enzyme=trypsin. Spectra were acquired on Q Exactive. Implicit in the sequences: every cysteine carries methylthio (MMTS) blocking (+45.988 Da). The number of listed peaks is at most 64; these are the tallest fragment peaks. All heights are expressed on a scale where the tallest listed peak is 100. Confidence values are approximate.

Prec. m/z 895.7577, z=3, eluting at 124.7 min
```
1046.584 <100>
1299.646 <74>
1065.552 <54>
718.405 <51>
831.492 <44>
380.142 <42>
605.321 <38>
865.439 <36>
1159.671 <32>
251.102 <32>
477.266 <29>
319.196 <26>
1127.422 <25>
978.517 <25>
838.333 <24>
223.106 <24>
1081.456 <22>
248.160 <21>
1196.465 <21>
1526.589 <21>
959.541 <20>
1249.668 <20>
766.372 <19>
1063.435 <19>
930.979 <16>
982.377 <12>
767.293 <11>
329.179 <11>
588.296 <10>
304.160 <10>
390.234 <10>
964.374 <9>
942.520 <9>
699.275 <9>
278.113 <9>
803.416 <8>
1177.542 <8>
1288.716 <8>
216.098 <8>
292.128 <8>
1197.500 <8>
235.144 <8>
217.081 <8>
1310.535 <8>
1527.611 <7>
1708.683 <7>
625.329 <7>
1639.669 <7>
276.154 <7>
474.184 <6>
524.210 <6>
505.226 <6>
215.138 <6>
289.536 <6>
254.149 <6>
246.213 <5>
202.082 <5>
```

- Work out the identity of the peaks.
  248.16 y2, 319.20 y3, 390.23 y4, 477.27 y5, 605.32 y6, 718.41 y7, 831.49 y8, 959.54 y9, 1046.58 y10, 1159.67 y11, 1288.72 y12, 524.21 b5, 767.29 b7, 838.33 b8, 982.38 b10, 1081.46 b11, 1196.47 b12, 1310.54 b13, 699.28 b14²⁺, 1526.59 b15, 1639.67 b16, 588.30 y6-NH3, 942.52 y9-NH3, 964.37 b10-H2O, 1063.44 b11-H2O, 1708.68 b17-H2O, 202.08 internal NS, 216.10 internal SQ, 217.08 internal SE, 329.18 internal ISQ

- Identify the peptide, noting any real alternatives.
  SPSHDNEAGSVDNSEISQLLQSAATK
ID confidence: high, 99%
Alternatives: none in contention